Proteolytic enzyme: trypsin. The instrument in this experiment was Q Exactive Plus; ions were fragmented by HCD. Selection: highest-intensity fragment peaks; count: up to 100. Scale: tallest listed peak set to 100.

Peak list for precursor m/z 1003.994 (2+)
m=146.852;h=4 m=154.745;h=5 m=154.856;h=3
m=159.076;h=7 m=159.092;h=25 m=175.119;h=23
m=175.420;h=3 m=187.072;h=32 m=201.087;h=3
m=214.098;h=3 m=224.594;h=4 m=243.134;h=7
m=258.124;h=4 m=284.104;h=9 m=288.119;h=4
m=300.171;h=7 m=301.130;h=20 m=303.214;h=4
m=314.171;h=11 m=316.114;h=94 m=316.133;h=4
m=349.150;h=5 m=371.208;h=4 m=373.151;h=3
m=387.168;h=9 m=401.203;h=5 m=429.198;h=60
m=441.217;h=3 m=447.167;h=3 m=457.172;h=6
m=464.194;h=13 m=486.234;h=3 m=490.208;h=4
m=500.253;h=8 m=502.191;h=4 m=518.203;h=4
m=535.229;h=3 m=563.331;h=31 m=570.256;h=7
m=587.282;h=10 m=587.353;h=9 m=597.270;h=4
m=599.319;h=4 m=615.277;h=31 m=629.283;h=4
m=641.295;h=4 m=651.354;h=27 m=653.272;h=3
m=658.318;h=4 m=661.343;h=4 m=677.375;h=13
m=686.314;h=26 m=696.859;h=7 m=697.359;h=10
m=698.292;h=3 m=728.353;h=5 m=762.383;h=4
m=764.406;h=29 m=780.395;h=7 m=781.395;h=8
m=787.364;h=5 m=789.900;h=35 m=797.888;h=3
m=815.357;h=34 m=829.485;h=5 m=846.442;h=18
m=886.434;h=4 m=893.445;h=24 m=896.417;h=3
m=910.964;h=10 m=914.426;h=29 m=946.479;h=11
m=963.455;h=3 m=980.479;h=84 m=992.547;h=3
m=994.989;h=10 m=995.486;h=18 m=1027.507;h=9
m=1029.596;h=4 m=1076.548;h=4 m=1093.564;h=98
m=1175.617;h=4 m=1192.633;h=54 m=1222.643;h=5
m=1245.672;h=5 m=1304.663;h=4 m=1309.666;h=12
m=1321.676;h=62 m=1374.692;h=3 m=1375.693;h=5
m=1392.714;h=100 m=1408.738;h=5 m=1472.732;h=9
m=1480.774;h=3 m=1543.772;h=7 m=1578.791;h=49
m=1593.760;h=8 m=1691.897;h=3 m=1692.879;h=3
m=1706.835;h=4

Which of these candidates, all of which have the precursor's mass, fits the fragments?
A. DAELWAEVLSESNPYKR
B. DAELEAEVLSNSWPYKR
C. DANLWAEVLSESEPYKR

A, i.e. DAELWAEVLSESNPYKR.

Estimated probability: 0.99
Labelled peaks: y12 at 1392.714 | y9 at 1093.564 | b3 at 316.114 | y8 at 980.479 | y11 at 1321.676 | b4 at 429.198 | y10 at 1192.633 | y13 at 1578.791 | y13++ at 789.900 | b7 at 815.357 | b2 at 187.072 | y4 at 563.331 | b5 at 615.277 | y6 at 764.406 | b8 at 914.426 | b6 at 686.314 | imm W at 159.092 | y7 at 893.445 | y1 at 175.119 | y14++ at 846.442 | precursor-NH3++ at 995.486 | y5 at 677.375 | AEL internal at 314.171 | y16++ at 946.479 | y12++ 13C at 697.359 | precursor-H2O++ at 994.989 | y15++ at 910.964 | a5 at 587.282 | WAE internal at 387.168 | b9 at 1027.507 | AELW internal at 500.253 | LW internal at 300.171 | a2 at 159.076 | EL internal at 243.134 | y12++ at 696.859 | y12-NH3 at 1375.693 | a7 at 787.364 | a4 at 401.203 | a8 at 886.434 | y11++ at 661.343 | WA internal at 258.124 | a6 at 658.318 | b5-H2O at 597.270 | a3 at 288.119 | y2 at 303.214 | LWA internal at 371.208 | WAEV internal at 486.234 | AE internal at 201.087 | b8-H2O at 896.417 | y12-H2O at 1374.692 | y8-NH3 at 963.455